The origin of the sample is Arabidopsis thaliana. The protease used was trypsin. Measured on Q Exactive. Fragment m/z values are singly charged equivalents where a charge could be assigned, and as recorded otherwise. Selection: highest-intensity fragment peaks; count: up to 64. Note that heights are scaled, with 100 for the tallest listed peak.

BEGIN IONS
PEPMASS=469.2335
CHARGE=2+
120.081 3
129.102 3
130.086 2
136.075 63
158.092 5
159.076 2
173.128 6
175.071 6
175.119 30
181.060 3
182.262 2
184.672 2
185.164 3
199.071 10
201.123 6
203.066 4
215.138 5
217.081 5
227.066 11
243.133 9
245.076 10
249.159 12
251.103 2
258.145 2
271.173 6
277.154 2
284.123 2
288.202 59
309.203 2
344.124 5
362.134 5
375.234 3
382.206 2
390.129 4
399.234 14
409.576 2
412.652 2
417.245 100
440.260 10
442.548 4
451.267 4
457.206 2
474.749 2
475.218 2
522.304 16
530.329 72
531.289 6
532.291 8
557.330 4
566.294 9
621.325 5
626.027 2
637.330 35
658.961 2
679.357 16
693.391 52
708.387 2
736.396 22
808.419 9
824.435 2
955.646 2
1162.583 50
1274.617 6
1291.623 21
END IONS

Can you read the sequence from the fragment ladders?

With a charge of 2+, the precursor at m/z 469.2335 amounts to 936.452 Da as a neutral molecule.

Start at 19.018 (water plus a proton) and follow the y series from the C-terminus:
y1 175.119: +156.101 = R
y2 288.202: +113.083 = L/I
y3 417.245: +129.043 = E
y4 530.329: +113.084 = L/I
y5 693.391: +163.062 = Y
y6 808.419: +115.028 = D
Remainder from the last y ion to MH+: 129.04 = E

Match = EDYLELR, mass (calc.) = 936.455 Da. Telling L from I takes more than these masses.

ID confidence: very strong
Annotated peaks: 175.12 -> y(1), 288.20 -> y(2), 417.25 -> y(3), 530.33 -> y(4), 693.39 -> y(5), 808.42 -> y(6), 245.08 -> b(2), 158.09 -> y(1)-NH3, 271.17 -> y(2)-NH3, 399.23 -> y(3)-H2O, 227.07 -> b(2)-H2O, 390.13 -> b(3)-H2O, 217.08 -> a(2), 215.14 -> int(LE-CO), 243.13 -> int(LE), 249.16 -> int(YL-CO), 277.15 -> int(YL), 136.08 -> imm. Y